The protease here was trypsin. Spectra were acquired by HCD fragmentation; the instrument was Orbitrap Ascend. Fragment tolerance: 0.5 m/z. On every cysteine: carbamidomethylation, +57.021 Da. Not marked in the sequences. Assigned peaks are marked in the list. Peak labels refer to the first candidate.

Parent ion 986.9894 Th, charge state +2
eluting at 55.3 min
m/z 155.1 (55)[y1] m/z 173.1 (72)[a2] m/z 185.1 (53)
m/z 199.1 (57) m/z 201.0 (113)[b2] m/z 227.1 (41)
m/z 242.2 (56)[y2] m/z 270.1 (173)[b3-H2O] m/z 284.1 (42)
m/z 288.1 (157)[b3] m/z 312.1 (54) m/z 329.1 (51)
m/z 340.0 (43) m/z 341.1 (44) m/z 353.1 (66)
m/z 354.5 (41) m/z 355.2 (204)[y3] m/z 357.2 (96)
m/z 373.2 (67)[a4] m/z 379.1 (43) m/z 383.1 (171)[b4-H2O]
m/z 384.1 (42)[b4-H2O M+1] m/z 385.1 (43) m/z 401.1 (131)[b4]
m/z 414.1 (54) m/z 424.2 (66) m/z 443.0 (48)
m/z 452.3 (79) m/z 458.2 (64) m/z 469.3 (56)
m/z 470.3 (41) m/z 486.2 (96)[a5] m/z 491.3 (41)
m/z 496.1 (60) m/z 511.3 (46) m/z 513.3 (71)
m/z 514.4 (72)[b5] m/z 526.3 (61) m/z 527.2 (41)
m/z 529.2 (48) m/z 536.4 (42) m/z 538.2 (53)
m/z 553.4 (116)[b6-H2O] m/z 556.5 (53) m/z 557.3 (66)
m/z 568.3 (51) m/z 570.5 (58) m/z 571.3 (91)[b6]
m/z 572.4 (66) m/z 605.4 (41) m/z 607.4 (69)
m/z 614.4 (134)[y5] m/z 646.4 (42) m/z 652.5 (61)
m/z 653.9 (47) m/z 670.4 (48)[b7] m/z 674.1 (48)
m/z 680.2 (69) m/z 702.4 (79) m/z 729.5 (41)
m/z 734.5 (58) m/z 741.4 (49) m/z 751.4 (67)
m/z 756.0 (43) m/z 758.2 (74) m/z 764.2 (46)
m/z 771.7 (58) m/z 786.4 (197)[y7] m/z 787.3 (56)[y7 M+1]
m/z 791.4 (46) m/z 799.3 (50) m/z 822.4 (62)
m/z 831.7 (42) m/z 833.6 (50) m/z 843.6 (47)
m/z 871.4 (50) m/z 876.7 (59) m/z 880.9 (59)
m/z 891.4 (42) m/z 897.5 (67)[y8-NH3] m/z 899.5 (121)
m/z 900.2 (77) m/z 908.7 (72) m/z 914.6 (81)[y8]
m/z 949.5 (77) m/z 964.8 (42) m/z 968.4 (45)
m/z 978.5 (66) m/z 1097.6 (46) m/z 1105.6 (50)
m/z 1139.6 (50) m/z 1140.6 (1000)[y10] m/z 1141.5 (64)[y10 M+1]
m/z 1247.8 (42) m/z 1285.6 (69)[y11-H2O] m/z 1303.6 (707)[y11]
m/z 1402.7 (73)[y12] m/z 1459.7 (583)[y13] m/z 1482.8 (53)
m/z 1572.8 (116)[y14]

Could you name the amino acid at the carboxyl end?
Residue: lysine (K).

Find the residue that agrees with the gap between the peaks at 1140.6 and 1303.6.
The distance between the peaks is 163.0, which fits the residue mass of tyrosine (Y), 163.1.

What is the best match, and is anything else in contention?
AESLIGVYPEQGDCVISK(+8) - 99%

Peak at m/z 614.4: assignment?
Ion: y5. m/z: 614.4. Corresponds to the last 5 residues (CVISK), charge 1+.

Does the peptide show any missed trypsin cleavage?
It has none.